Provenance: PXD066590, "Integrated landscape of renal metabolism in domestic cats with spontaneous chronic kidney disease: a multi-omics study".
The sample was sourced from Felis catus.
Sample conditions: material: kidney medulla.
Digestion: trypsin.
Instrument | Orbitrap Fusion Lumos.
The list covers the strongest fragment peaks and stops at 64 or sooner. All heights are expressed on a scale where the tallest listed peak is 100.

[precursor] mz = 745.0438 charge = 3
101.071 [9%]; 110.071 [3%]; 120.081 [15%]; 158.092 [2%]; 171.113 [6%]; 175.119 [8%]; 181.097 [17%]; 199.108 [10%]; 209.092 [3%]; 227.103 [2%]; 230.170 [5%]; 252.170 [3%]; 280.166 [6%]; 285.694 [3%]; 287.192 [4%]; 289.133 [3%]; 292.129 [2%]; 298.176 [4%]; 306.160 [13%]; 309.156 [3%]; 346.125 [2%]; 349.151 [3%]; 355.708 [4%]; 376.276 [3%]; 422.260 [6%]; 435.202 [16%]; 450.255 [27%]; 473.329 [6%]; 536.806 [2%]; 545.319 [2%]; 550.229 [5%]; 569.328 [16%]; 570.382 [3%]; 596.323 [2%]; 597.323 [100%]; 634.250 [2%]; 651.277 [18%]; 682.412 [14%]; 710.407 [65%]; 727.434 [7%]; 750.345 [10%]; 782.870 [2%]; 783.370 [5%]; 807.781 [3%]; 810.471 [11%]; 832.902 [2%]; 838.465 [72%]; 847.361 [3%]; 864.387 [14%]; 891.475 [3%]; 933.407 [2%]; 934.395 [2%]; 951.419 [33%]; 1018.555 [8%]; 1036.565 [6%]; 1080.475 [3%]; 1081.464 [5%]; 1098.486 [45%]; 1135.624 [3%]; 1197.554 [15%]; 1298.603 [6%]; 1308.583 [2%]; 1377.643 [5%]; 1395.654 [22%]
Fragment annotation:
175.119	y1+ +R
306.160	y2+ +M
435.202	y3+ +E
550.229	y4+ +D
651.277	y5+ +T
750.345	y6+ +V
864.387	y7+ +N
951.419	y8+ +S
1098.486	y9+ +F
1197.554	y10+ +V
1298.603	y11+ +T
1395.654	y12+ +P
287.192	b1+ +(+229.16)-G
450.255	b2+ +Y
597.323	b3+ +F
710.407	b4+ +I
838.465	b5+ +Q
1036.565	b7+ +PT
158.092	y1-NH3+
289.133	y2-NH3+
634.250	y5-NH3+
847.361	y7-NH3+
933.407	y8-H2O+
934.395	y8-NH3+
1080.475	y9-H2O+
1081.464	y9-NH3+
1377.643	y12-H2O+
1018.555	b7-H2O+
422.260	a2+
569.328	a3+
682.412	a4+
810.471	a5+
171.113	int. PT-CO
181.097	int. PT-H2O
199.108	int. PT
280.166	int. PTV-H2O
298.176	int. PTV
346.125	int. TDE
349.151	int. FSN
101.071	immonium Q
120.081	immonium F
230.170	whole tag
Candidates, best first: {"(+229.16)-GYFIQPTVFSNVTDEMR": "99%"}
PTMs: a TMT 6/10/11-plex tag on the N-terminus | Formula: C98[13C]4H154N23[15N]O30S | Monoisotopic mass: 2232.1088 Da | Precursor error: +0.3 ppm | Explained intensity: 90% | Bonds covered: 16 of 16 | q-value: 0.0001 | Organism: Felis catus | Neutral mass: 2232.110 Da